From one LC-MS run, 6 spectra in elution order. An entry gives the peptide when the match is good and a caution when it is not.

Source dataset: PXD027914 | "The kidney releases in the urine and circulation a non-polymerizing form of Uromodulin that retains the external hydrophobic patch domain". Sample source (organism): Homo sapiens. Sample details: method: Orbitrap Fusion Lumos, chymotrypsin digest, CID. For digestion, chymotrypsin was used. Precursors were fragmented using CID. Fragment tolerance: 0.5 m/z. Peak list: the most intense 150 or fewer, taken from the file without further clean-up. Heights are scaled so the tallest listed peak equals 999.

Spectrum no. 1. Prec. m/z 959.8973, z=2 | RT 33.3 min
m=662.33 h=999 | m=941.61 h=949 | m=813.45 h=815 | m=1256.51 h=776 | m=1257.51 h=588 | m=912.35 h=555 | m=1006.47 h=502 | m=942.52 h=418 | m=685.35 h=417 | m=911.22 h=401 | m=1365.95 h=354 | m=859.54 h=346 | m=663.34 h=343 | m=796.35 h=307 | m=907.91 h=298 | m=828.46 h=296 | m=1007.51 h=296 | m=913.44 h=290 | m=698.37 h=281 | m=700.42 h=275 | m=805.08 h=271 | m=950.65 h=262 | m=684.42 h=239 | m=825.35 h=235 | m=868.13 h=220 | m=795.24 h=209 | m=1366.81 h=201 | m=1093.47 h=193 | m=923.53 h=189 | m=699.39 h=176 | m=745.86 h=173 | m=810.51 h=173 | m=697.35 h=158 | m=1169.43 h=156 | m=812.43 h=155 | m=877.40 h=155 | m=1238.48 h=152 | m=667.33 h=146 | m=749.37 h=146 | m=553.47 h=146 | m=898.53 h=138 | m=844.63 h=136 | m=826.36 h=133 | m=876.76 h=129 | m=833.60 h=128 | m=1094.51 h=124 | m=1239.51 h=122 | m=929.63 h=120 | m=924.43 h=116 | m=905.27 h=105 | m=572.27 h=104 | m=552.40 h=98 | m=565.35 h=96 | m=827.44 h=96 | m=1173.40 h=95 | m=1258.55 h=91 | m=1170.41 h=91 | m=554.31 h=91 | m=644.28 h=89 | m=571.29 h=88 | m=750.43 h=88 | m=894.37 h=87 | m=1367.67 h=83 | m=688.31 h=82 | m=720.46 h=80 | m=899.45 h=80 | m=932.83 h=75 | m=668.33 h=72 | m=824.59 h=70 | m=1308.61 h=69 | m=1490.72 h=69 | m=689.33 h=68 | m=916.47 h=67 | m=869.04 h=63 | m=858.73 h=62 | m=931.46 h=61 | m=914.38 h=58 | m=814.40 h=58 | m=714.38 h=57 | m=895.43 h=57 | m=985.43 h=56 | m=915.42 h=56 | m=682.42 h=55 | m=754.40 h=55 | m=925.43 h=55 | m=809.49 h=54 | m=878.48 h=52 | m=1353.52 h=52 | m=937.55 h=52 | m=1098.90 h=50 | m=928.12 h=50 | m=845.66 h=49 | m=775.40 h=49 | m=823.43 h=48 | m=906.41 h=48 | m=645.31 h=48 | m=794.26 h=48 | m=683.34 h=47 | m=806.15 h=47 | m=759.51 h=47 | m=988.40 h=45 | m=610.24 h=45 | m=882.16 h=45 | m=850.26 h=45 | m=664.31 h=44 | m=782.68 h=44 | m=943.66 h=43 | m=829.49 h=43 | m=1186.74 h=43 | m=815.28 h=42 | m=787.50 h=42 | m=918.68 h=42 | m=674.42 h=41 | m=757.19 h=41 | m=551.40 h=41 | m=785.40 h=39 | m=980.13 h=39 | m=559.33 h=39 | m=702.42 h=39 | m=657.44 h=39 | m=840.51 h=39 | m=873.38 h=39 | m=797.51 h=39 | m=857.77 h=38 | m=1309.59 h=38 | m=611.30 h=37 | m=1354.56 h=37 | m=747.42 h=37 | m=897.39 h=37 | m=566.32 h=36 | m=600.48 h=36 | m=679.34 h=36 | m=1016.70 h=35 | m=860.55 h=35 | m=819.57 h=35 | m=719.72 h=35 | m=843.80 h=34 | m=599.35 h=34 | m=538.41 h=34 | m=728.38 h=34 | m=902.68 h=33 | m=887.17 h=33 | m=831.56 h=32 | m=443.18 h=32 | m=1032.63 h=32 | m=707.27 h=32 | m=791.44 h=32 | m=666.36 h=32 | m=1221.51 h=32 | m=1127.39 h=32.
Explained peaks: 565.35 -> y6 | 662.33 -> y7 +P | 749.37 -> y8 +S | 1006.47 -> y10 +PC(+57.02) | 1093.47 -> y11 +S | 1221.51 -> y12 +Q | 1308.61 -> y13 +S | 610.24 -> b6 | 697.35 -> b7 +S | 825.35 -> b8 +Q | 912.35 -> b9 +S | 1169.43 -> b11 +PC(+57.02) | 1256.51 -> b12 +S | 1353.52 -> b13 +P | 644.28 -> y7-H2O | 988.40 -> y10-H2O | 679.34 -> b7-H2O | 894.37 -> b9-H2O | 1238.48 -> b12-H2O | 950.65 -> precursor-H2O 2+ | 566.32 -> y6 M+1 | 663.34 -> y7 M+1 | 750.43 -> y8 M+1 | 826.36 -> b8 M+1 | 913.44 -> b9 M+1 | 1007.51 -> y10 M+1 | 1094.51 -> y11 M+1 | 1170.41 -> b11 M+1 | 1257.51 -> b12 M+1 | 1309.59 -> y13 M+1 | 1354.56 -> b13 M+1
Leading candidate: HPC(+57.02)GSASQSPC(+57.02)SPPGTGSF isolated at M+1
Match confidence: high
Monoisotopic mass: 1916.7781 Da; Explained intensity: 34%; Source protein: Corneodesmosin (CDSN, Q15517); Precursor neutral mass: 1917.780 Da (M+1 peak)

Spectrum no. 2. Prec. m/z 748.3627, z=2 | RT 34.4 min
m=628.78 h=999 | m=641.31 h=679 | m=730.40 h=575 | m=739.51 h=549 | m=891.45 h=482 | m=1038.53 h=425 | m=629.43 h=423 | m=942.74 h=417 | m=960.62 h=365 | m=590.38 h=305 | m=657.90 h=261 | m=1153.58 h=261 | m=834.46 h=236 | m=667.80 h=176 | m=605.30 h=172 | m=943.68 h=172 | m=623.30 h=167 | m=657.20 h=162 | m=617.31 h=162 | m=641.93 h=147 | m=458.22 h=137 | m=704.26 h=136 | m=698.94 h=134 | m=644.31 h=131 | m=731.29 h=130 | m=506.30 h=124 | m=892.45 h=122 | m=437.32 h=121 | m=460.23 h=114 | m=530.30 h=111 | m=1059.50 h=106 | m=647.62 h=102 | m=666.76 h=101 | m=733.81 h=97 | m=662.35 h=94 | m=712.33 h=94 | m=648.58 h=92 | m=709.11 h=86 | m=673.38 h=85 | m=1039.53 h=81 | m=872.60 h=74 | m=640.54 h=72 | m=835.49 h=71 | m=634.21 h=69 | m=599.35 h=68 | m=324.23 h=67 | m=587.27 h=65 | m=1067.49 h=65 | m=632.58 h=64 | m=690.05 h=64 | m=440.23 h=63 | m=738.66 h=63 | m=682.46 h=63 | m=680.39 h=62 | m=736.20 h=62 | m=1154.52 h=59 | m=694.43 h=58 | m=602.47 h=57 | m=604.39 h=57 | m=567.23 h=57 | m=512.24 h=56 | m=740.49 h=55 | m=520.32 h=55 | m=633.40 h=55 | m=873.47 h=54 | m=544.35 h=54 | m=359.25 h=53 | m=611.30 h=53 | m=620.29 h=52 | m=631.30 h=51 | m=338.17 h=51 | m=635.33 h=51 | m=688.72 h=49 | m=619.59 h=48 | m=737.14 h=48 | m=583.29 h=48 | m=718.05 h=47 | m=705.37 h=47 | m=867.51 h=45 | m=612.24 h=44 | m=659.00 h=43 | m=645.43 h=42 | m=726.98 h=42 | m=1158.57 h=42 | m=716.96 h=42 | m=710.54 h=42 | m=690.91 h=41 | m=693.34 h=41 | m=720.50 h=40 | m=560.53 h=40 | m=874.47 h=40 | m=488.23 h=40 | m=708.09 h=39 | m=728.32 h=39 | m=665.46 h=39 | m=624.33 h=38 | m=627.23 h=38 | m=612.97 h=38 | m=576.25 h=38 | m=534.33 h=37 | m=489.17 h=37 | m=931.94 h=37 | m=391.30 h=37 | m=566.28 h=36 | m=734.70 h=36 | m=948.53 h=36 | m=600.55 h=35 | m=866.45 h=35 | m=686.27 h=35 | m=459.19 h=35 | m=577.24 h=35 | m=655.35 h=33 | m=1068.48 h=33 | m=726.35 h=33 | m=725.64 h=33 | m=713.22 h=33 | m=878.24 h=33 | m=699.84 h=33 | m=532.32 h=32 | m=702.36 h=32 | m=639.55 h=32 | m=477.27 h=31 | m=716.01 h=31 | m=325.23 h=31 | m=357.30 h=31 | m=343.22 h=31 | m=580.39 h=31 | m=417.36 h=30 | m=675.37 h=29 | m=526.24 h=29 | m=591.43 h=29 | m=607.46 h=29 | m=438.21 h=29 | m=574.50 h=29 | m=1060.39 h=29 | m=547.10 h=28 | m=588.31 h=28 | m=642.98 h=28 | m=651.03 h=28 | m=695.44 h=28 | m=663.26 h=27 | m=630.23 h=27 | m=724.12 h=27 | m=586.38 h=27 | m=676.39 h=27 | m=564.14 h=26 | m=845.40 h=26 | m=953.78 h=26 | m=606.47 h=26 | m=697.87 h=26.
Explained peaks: 338.17 -> y2 +RY | 437.32 -> y3 +V | 566.28 -> y4 +E | 623.30 -> y5 +G | 834.46 -> y7 +PN | 891.45 -> y8 +G | 1038.53 -> y9 +F | 1153.58 -> y10 +D | 641.31 -> y11 2+ +K | 698.94 -> y12 2+ +D | 343.22 -> b3 +VDK | 458.22 -> b4 +D | 605.30 -> b5 +F | 662.35 -> b6 +G | 1059.50 -> b10 | 530.30 -> b10 2+ | 1158.57 -> b11 +V | 657.90 -> b12 2+ +R | 440.23 -> b4-H2O | 587.27 -> b5-H2O | 644.31 -> b6-H2O | 739.51 -> precursor-H2O 2+ | 438.21 -> y3 M+1 | 459.19 -> b4 M+1 | 606.47 -> b5 M+1 | 624.33 -> y5 M+1 | 645.43 -> b6-H2O M+1 | 663.26 -> b6 M+1 | 835.49 -> y7 M+1 | 892.45 -> y8 M+1 | 1039.53 -> y9 M+1 | 1060.39 -> b10 M+1 | 1154.52 -> y10 M+1
Leading candidate: VDKDFGPNGEVRY
Match confidence: high
Monoisotopic mass: 1494.7103 Da; Explained intensity: 35%; Source protein: Protocadherin Fat 4 (FAT4, Q6V0I7); Precursor neutral mass: 1494.711 Da

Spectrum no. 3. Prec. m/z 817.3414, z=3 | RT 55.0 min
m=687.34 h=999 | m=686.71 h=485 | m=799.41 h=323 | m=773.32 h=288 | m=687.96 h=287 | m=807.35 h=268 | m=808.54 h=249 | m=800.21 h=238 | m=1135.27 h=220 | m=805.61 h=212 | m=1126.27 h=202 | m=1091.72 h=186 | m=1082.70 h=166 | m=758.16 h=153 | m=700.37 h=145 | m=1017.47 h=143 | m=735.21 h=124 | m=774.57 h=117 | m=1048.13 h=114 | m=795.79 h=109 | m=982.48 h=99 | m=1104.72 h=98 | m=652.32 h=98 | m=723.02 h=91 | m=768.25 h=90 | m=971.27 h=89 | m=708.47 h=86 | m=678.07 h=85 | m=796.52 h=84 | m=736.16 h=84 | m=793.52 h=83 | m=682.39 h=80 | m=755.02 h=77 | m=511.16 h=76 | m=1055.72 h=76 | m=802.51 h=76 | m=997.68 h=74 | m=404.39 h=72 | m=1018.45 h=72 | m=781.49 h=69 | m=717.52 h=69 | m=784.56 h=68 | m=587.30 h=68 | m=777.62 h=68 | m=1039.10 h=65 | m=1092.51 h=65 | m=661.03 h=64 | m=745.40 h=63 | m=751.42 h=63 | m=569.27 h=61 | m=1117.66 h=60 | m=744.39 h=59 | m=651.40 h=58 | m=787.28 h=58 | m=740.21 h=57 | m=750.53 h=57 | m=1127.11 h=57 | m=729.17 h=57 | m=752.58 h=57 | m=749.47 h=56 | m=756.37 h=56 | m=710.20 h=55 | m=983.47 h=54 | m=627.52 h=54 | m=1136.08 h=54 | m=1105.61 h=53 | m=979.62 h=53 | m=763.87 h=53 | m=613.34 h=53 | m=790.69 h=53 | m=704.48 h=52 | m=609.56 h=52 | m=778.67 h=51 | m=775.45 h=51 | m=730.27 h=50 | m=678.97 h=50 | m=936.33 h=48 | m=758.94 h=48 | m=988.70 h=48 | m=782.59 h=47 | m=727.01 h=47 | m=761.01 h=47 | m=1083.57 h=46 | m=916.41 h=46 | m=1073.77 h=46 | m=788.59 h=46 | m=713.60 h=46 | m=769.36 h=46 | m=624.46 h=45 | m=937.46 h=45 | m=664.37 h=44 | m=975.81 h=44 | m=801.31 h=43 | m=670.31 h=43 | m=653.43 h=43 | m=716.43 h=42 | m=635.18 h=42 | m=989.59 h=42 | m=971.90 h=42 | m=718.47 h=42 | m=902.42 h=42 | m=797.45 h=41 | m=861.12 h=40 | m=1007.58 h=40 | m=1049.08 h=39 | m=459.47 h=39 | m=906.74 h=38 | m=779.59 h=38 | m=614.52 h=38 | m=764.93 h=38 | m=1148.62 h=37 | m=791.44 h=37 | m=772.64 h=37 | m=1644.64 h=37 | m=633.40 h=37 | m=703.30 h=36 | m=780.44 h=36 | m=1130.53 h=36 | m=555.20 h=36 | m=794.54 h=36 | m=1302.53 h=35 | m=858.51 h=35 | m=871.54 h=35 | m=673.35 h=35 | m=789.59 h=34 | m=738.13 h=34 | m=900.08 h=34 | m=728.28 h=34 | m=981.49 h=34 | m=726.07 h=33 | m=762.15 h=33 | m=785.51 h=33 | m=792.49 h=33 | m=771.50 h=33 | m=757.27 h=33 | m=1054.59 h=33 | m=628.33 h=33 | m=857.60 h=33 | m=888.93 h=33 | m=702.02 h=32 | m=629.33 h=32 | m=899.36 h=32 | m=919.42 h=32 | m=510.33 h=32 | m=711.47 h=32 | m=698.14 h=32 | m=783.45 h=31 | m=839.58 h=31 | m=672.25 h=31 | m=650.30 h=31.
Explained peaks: 613.34 -> y5 | 773.32 -> y6 +C(+57.02) | 902.42 -> y7 +E | 1130.53 -> y9 +ID | 687.34 -> y11 2+ +ED | 768.25 -> y12 2+ +C(+57.02) | 1104.72 -> y18 2+ | 916.41 -> b8 | 1048.13 -> b17 2+ | 1091.72 -> b18 2+ +S | 1135.27 -> b19 2+ +S | 708.47 -> b12-H2O 2+ | 1082.70 -> b18-H2O 2+ | 774.57 -> y19 3+ or b13 2+ | 1017.47 -> y8 or y16 2+
Leading candidate: ELSSDRLN(+0.98)C(+57.02)EDIDEC(+57.02)RTSSY
Match confidence: fairly high
Monoisotopic mass: 2449.0009 Da; Explained intensity: 23%; Source protein: EGF-containing fibulin-like extracellular matrix protein 1 (EFEMP1, Q12805); Precursor neutral mass: 2449.002 Da

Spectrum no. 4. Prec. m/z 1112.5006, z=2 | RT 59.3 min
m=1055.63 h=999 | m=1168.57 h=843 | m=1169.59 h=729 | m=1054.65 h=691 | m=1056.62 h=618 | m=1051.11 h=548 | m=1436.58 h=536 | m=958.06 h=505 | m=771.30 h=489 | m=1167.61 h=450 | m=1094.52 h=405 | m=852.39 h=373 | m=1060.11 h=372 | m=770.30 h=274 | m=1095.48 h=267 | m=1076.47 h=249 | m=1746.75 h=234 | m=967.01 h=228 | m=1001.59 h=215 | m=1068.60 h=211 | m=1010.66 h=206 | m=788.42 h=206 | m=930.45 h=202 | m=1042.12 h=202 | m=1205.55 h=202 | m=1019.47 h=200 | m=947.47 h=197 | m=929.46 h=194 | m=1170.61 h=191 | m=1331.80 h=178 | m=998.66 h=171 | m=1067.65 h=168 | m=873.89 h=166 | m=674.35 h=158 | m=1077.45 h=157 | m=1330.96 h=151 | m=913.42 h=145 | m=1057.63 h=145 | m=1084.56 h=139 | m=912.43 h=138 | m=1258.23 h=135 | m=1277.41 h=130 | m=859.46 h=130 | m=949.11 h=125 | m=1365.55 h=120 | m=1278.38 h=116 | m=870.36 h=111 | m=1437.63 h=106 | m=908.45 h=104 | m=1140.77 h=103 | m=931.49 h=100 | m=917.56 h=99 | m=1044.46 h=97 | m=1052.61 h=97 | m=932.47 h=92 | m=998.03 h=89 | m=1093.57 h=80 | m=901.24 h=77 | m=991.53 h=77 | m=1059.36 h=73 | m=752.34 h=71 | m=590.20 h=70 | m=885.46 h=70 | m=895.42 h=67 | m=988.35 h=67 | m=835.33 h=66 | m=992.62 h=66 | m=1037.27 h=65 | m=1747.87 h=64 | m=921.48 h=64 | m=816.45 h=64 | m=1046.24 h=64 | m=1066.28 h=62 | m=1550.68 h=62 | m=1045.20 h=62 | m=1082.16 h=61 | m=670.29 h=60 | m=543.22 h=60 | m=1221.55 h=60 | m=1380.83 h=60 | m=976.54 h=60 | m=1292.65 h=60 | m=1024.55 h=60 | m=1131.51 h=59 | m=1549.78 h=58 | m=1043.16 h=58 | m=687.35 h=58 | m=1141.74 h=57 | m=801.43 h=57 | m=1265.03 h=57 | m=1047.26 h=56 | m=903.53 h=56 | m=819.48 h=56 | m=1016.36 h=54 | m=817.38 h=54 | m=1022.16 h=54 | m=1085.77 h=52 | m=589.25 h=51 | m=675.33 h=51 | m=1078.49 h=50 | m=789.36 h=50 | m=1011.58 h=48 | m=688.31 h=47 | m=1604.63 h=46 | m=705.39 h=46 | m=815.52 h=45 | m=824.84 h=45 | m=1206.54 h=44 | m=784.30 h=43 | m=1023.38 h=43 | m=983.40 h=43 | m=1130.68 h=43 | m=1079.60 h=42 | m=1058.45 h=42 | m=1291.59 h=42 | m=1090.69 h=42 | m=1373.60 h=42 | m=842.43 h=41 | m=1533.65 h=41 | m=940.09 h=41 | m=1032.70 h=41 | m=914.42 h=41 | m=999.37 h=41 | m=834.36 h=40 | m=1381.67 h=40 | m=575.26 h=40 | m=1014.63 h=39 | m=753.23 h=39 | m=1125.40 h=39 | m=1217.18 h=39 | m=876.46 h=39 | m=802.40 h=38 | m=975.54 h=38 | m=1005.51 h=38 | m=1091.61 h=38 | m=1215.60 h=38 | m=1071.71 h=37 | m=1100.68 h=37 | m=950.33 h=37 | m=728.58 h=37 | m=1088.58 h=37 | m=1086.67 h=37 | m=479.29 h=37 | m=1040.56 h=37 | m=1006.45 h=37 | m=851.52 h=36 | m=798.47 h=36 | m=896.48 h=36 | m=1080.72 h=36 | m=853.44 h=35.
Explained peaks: 788.42 -> y8 | 859.46 -> y9 +A | 1292.65 -> y13 | 801.43 -> b7 | 932.47 -> b8 +M | 1076.47 -> b10 +SG | 1365.55 -> b12 +EC(+57.02) | 1436.58 -> b13 +A | 1533.65 -> b14 +P | 1746.75 -> b16 +NV | 873.89 -> b16 2+ | 917.56 -> b17 2+ +S | 967.01 -> b18 2+ +V | 1010.66 -> b19 2+ +S | 1060.11 -> b20 2+ +V | 674.35 -> y7-NH3 | 842.43 -> y9-NH3 | 1131.51 -> y11-NH3 | 784.30 -> b7-NH3 | 1059.36 -> b10-NH3 | 1019.47 -> b9 or y10 | 1205.55 -> y12 or b11 | 675.33 -> y7-NH3 M+1 | 789.36 -> y8 M+1 | 1077.45 -> b10 M+1 | 1437.63 -> b13 M+1 | 1747.87 -> b16 M+1
Leading candidate: LEGEESRMSGEC(+57.02)APNVSVSVS
Match confidence: high
Monoisotopic mass: 2222.9784 Da; Explained intensity: 21%; Source protein: Keratin, type II cytoskeletal 1 (KRT1, P04264); Precursor neutral mass: 2222.987 Da

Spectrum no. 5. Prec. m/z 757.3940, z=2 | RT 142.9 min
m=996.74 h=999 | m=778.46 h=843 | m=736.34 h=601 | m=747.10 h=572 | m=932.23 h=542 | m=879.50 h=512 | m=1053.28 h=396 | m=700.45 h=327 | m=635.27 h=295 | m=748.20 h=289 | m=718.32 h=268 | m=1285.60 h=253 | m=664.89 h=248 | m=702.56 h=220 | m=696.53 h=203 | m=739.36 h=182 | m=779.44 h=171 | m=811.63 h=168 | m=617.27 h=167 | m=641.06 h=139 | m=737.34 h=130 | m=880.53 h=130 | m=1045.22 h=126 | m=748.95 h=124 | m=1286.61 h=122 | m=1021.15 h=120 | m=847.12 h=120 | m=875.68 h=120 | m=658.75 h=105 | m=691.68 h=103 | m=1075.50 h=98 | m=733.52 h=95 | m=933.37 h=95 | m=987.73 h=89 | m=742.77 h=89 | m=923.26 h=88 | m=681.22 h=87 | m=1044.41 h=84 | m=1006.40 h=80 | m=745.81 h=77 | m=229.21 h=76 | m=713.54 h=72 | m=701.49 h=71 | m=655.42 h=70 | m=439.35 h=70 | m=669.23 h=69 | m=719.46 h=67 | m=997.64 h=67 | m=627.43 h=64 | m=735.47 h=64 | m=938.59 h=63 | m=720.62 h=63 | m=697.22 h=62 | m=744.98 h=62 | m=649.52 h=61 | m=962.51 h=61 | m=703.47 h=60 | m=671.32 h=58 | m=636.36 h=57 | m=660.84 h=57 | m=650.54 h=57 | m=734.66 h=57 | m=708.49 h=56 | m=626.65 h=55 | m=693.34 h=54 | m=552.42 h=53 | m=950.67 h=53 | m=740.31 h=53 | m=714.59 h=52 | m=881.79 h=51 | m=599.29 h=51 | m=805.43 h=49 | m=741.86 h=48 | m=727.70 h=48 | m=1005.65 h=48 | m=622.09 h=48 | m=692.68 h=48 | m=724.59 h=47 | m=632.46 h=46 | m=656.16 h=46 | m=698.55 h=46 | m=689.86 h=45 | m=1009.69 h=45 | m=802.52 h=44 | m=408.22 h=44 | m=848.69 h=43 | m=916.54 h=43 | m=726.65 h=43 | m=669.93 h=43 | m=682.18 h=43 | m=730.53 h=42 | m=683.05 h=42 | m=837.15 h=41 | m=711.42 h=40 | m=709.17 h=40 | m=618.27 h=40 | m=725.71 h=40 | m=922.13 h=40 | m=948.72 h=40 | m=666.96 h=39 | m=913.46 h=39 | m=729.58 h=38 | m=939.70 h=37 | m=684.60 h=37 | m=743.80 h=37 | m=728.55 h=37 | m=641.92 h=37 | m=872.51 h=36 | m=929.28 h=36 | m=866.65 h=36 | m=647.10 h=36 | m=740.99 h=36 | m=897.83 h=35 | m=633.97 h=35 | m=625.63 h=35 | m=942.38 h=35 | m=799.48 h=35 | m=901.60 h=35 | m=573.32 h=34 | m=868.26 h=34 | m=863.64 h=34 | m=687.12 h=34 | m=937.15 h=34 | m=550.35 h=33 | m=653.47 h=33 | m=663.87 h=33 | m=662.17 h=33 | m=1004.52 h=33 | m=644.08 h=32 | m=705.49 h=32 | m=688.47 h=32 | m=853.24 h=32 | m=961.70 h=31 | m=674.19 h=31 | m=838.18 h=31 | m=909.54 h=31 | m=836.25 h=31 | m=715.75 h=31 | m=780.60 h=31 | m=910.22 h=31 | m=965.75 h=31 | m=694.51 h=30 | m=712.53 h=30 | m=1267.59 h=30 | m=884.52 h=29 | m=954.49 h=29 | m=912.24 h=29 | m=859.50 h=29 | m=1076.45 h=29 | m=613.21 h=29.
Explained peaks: 229.21 -> y2 +PL | 439.35 -> y4 +PL | 552.42 -> y5 +L | 778.46 -> y7 +PE | 879.50 -> y8 +T | 635.27 -> b6 | 736.34 -> b7 +T | 1075.50 -> b10 +PEL | 1285.60 -> b12 +PL | 617.27 -> b6-H2O | 718.32 -> b7-H2O | 1267.59 -> b12-H2O | 618.27 -> b6-H2O M+1 | 636.36 -> b6 M+1 | 719.46 -> b7-H2O M+1 | 737.34 -> b7 M+1 | 779.44 -> y7 M+1 | 880.53 -> y8 M+1 | 1076.45 -> b10 M+1 | 1286.61 -> b12 M+1
Leading candidate: TTPDGYTPELPLPL
Match confidence: fairly high
Monoisotopic mass: 1512.7712 Da; Explained intensity: 28%; Source protein: Desmocollin-2 (DSC2, Q02487); Precursor neutral mass: 1512.773 Da

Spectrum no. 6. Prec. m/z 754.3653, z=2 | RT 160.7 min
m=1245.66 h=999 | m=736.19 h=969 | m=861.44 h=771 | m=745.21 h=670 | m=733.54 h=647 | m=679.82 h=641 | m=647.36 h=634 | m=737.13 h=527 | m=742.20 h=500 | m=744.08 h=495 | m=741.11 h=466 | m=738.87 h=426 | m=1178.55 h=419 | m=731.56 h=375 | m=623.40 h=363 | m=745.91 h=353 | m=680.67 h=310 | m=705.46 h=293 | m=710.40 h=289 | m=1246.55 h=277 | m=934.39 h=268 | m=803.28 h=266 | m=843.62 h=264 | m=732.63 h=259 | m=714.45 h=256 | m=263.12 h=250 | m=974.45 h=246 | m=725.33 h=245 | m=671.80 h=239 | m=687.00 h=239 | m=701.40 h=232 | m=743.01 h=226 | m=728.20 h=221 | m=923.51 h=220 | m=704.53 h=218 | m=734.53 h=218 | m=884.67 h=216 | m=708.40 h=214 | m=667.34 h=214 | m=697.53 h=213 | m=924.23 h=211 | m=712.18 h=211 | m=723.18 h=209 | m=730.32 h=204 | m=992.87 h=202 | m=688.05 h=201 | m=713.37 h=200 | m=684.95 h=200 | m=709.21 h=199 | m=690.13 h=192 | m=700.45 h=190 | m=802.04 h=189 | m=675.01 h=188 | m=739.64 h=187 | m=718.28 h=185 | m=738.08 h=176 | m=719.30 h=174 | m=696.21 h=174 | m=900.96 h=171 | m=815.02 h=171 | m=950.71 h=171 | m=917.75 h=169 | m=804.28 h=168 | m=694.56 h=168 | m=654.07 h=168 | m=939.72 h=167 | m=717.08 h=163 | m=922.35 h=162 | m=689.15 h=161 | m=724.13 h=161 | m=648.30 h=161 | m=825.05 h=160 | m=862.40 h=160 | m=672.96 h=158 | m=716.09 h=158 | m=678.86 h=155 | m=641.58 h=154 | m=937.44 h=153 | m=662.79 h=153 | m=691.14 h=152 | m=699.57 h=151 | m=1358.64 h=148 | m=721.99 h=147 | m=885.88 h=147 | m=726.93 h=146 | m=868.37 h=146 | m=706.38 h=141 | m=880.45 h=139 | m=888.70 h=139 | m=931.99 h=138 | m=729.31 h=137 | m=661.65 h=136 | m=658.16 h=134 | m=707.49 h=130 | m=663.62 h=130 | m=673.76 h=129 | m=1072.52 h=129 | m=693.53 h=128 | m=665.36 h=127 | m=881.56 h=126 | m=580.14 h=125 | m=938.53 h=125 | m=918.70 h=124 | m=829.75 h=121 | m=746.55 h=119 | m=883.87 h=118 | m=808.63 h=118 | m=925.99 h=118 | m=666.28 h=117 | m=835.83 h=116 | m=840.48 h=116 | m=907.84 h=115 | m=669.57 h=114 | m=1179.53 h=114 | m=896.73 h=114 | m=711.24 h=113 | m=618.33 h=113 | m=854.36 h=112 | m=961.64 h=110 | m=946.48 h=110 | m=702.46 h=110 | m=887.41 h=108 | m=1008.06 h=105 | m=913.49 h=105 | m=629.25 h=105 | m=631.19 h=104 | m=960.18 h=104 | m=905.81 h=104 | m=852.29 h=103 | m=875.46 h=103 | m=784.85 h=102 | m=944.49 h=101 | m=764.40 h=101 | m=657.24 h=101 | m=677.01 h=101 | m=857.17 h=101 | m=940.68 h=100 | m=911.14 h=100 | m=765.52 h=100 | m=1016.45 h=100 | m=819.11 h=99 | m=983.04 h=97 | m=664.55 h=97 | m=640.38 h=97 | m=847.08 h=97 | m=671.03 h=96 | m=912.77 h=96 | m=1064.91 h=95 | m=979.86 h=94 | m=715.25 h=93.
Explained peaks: 263.12 -> y2 +LM | 647.36 -> y6 | 746.55 -> y7 +V | 934.39 -> y9 +MG | 1178.55 -> y11 +PM(+15.99) | 705.46 -> b6 | 861.44 -> b8 +GV | 974.45 -> b9 +L | 1245.66 -> b12 +DGV | 1358.64 -> b13 +L | 745.21 -> precursor-H2O 2+ | 648.30 -> y6 M+1 | 706.38 -> b6 M+1 | 862.40 -> b8 M+1 | 1179.53 -> y11 M+1 | 1246.55 -> b12 M+1
Leading candidate: DITPM(+15.99)MGVLDGVLM
Match confidence: low
Other contenders: DITPMM(+15.99)GVLDGVLM (very low)
Localization is not certain.
Source protein: Malate dehydrogenase, cytoplasmic (MDH1, P40925); Precursor neutral mass: 1506.716 Da